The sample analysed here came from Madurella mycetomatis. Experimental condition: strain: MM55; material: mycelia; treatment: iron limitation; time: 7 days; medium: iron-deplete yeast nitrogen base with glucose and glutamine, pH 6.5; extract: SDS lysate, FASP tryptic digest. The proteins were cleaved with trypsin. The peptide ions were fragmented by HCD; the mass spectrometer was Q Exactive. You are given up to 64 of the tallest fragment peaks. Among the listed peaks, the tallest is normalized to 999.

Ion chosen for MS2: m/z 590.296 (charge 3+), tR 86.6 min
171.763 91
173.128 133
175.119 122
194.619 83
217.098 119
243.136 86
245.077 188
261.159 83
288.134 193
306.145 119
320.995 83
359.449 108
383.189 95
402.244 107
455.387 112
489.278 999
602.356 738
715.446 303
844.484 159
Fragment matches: {"y4": 489.278, "y5": 602.356, "y6": 715.446, "b3-H2O": 288.134, "internal DE": 245.077, "y7": 844.484, "y1": 175.119, "b3": 306.145, "b2-H2O": 217.098, "y3": 402.244, "internal EL": 243.136}
Ranking:
- FSAFEVDEELLSNLR (confident, 99%)
PTMs: none; Molecular formula: C79H121N19O27; Monoisotopic mass: 1767.8679 Da; Bonds covered: 7 of 14; Cleavage: one end was not made by the enzyme